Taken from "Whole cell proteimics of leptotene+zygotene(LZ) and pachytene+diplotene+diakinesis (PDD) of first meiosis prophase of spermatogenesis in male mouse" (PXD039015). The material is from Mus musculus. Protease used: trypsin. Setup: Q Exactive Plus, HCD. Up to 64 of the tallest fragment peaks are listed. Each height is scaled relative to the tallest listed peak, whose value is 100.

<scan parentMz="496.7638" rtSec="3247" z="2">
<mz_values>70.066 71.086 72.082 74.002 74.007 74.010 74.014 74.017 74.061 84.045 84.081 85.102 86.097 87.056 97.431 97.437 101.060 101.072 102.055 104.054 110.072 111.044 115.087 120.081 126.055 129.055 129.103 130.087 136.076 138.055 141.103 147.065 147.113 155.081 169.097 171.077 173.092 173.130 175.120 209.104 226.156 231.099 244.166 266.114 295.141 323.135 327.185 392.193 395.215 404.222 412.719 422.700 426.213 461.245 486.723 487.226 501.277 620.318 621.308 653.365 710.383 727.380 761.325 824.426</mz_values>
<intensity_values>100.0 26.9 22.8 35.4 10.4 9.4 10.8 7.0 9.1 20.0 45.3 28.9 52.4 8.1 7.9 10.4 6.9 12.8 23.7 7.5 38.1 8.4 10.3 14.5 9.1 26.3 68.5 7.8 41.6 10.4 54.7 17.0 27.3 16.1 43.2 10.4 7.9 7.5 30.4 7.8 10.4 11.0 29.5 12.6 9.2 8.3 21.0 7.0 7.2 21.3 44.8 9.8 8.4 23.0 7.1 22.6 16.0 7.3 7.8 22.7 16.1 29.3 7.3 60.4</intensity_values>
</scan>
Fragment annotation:
| m/z | ion |
|---|---|
| 70.066 | immonium P |
| 74.061 | immonium T |
| 84.045 | immonium E-18 |
| 102.055 | immonium E |
| 141.103 | a2 |
| 169.097 | b2 |
| 175.120 | y1 |
| 404.222 | y4 |
| 412.719 | y8^2 |
| 461.245 | y9^2 |
| 501.277 | y5 |
| 727.380 | y7 |
| 824.426 | y8 |
Proposed peptides:
  APPPEPGATR (very strong, 99%)
Modified residues: none
Elemental formula: C43H69N13O14
Error: +4.4 ppm
Share of listed intensity explained: 36%
Species: Mus musculus